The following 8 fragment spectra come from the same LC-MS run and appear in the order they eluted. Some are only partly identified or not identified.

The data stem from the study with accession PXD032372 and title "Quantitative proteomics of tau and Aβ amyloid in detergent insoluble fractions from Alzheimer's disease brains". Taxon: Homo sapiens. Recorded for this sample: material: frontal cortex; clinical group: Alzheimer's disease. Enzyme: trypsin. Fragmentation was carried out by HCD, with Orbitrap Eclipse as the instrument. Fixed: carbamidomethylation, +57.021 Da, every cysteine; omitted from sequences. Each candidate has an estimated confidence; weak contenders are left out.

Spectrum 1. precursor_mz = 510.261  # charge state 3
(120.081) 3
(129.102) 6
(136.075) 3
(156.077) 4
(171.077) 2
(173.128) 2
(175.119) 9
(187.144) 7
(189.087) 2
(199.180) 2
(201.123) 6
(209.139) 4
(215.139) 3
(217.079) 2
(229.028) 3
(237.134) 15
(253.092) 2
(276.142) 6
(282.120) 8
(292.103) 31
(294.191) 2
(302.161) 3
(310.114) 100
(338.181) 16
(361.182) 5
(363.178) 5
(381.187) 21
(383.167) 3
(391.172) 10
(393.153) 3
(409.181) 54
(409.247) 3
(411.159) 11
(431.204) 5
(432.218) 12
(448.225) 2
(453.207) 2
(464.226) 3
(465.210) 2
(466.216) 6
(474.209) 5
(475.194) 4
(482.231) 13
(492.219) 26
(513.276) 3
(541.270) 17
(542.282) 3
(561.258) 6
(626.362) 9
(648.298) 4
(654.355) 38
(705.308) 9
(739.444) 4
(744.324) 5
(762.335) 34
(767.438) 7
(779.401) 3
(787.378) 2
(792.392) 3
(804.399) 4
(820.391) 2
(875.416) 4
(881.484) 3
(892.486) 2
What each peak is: 175.119 -> y1 | 237.134 -> b2-NH3 | 361.182 -> y3 | 432.218 -> y4 | 453.207 -> b4-NH3 | 513.276 -> a5 | 541.270 -> b5 | 561.258 -> y5 | 626.362 -> a6 | 648.298 -> y6 | 654.355 -> b6 | 705.308 -> y7 | 739.444 -> a7 | 744.324 -> y8-H2O | 762.335 -> y8 | 767.438 -> b7 | 875.416 -> y9 | 881.484 -> b9
Call: RPESALLGGSEAGER, probability 0.99
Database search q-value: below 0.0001; Organism: Homo sapiens; Residues the ladder does not order: R1-A5, G13-E14

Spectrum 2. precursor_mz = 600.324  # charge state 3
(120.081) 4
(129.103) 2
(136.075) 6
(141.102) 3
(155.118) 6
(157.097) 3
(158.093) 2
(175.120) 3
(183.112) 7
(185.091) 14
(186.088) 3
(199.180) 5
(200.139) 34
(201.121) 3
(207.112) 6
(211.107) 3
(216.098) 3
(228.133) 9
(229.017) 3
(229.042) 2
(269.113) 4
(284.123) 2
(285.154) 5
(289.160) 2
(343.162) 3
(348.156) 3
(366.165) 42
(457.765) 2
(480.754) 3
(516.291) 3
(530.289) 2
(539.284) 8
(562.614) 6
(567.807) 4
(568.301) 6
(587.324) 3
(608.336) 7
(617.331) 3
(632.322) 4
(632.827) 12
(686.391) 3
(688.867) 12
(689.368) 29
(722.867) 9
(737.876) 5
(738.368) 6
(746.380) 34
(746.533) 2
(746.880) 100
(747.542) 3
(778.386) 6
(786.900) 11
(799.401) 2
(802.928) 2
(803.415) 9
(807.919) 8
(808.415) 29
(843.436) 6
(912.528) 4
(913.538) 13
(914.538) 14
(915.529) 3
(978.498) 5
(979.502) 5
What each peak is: 158.093 -> y1-NH3 | 175.120 -> y1 | 199.180 -> a2 | 480.754 -> y8++ | 530.289 -> y9++ | 608.336 -> y11++ | 722.867 -> y13++ | 778.386 -> y14-NH3++ | 786.900 -> y14++ | 843.436 -> y15++
Call: ILQNDGVVTSLCARPR, probability 0.90
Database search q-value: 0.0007; Organism: Homo sapiens; Residues the ladder does not order: N4-D5, G6-V7, T9-P15

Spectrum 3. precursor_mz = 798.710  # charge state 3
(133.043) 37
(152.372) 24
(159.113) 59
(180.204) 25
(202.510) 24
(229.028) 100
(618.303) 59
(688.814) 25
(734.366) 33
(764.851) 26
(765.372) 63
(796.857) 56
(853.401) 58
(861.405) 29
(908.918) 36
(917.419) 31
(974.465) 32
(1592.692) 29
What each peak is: 133.043 -> C(cam) immonium | 159.113 -> a2 | 618.303 -> y5 | 688.814 -> y12++ | 765.372 -> y6 | 796.857 -> y14++ | 853.401 -> y15++ | 908.918 -> y16-NH3++ | 917.419 -> y16++ | 1592.692 -> y14
Call: SVCTLQITDTTGSHQFPAM[Oxidation]QR, probability 0.90
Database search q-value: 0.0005; Organism: Homo sapiens; Residues the ladder does not order: S1-L5, T8-D9, T10-Q15, P17-R21

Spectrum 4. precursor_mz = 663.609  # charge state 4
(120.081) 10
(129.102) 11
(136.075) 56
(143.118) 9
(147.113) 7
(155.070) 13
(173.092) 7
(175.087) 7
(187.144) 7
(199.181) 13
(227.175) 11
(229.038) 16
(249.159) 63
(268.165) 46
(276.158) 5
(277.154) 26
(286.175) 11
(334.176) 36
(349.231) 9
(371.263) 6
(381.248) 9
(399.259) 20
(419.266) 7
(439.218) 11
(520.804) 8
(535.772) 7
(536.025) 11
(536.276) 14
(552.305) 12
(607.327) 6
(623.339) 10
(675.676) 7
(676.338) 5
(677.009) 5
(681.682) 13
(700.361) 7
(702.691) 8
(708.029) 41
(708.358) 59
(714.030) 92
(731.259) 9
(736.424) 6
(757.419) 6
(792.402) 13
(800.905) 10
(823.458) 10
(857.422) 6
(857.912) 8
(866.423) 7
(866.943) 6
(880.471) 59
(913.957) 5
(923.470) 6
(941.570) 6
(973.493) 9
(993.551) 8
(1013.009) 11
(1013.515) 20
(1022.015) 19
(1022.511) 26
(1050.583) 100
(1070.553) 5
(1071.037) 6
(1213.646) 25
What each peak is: 173.092 -> b2 | 268.165 -> b3-H2O | 286.175 -> b3 | 349.231 -> y5++ | 371.263 -> a4 | 381.248 -> b4-H2O | 399.259 -> b4 | 520.804 -> y8++ | 681.682 -> y18+++ | 714.030 -> y19+++ | 792.402 -> y14-NH3++ | 800.905 -> y14++ | 857.422 -> y15-H2O++ | 857.912 -> y15-NH3++ | 866.423 -> y15++ | 913.957 -> y16-H2O++ | 973.493 -> y17++ | 1013.009 -> y18-H2O++ | 1013.515 -> y18-NH3++ | 1022.015 -> y18++ | 1022.511 -> y18++ 13C | 1070.553 -> y19++
Call: ATLLLPPTLMAASSEDDIDRRPIR, probability 0.90
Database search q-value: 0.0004; Organism: Homo sapiens; Residues the ladder does not order: A1-T2, T8-L9, A11-D16, D17-D19, R20-R24

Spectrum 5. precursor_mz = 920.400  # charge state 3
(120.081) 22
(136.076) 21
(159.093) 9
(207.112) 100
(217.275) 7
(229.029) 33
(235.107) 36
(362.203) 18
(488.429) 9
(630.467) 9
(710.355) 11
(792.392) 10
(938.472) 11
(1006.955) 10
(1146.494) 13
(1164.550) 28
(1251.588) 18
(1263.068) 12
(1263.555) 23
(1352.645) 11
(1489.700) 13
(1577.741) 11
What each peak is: 120.081 -> F immonium | 136.076 -> Y immonium | 159.093 -> W immonium | 207.112 -> a2 | 235.107 -> b2 | 362.203 -> y3 | 710.355 -> y6 | 938.472 -> y8 | 1006.955 -> y17++ | 1164.550 -> y10 | 1251.588 -> y11 | 1263.068 -> y21++ | 1352.645 -> y12 | 1489.700 -> y13
Call: SFSFDYSYWSHTSPEDINYASQK, probability 0.90
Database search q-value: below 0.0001; Organism: Homo sapiens; Residues the ladder does not order: S1-F2, S3-Y6, S7-S10, P14-E15, D16-I17, N18-A20, S21-K23

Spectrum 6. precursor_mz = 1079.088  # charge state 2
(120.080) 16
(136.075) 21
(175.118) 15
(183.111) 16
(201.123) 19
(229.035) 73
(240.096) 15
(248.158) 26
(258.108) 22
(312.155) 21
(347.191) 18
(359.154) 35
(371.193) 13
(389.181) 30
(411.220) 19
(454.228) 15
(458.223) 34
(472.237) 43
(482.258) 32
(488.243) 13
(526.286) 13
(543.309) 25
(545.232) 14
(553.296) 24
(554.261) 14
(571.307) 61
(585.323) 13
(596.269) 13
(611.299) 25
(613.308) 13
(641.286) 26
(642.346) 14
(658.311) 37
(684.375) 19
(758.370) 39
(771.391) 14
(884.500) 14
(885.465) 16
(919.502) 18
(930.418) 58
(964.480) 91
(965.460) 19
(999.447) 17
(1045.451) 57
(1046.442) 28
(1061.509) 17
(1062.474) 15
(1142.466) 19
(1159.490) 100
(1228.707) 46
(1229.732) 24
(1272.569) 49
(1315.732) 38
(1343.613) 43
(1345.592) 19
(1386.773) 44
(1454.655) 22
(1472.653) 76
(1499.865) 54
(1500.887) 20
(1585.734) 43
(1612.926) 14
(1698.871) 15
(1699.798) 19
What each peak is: 201.123 -> y2-NH3 | 545.232 -> b5 | 641.286 -> b6-NH3 | 658.311 -> b6 | 771.391 -> b7 | 919.502 -> y9 | 1228.707 -> y12 | 1315.732 -> y13 | 1386.773 -> y14 | 1499.865 -> y15 | 1612.926 -> y16
Call: NSQTNIIASPLVSTDSVLVAK, probability 0.90
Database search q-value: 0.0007; Organism: Homo sapiens; Residues the ladder does not order: N1-N5, P10-V12, S13-K21

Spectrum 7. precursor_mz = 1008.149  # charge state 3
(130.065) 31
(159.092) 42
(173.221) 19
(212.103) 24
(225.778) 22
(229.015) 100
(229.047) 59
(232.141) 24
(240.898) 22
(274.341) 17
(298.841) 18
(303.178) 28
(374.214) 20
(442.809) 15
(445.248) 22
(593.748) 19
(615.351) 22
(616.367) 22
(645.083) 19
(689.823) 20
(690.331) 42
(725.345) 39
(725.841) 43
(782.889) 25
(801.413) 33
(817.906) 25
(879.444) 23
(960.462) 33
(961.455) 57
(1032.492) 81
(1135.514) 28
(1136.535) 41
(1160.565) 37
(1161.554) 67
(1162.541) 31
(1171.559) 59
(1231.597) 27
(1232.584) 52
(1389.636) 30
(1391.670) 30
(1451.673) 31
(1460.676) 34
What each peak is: 159.092 -> W immonium | 232.141 -> y2 | 303.178 -> y3 | 374.214 -> y4 | 445.248 -> y5 | 615.351 -> y7 | 689.823 -> b13++ | 725.345 -> b14++ | 725.841 -> b14++ 13C | 801.413 -> y9 | 961.455 -> y10 | 1032.492 -> y11 | 1160.565 -> y12 | 1231.597 -> y13 | 1389.636 -> y15 | 1460.676 -> y16
Call: LHQGAEELGAEWGALASAAQACGEAVAAAGR, probability 0.90
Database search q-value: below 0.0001; Organism: Homo sapiens; Residues the ladder does not order: L1-G13, S17-A18, G23-E24, A25-V26, G30-R31

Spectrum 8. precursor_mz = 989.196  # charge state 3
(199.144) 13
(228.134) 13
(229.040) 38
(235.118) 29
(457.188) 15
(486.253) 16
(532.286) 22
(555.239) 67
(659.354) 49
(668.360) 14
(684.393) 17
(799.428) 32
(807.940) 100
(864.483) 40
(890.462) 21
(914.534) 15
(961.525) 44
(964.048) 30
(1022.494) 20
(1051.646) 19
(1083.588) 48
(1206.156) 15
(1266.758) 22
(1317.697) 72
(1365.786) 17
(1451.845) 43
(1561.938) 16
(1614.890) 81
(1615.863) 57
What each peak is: 199.144 -> internal-VV | 228.134 -> internal-IN | 235.118 -> internal-PH | 486.253 -> internal-PTSTV | 532.286 -> internal-PSIPH | 555.239 -> b5 | 659.354 -> y12++ | 799.428 -> y15-NH3++ | 807.940 -> y15++ | 864.483 -> y16++ | 1022.494 -> b10-H2O | 1083.588 -> y10 | 1206.156 -> y23++ | 1317.697 -> y12 | 1614.890 -> y15
Call: [Gln->pyro-Glu]-QEINSPTSTVVVIPSIPHPSLNHGFLAK, probability 0.60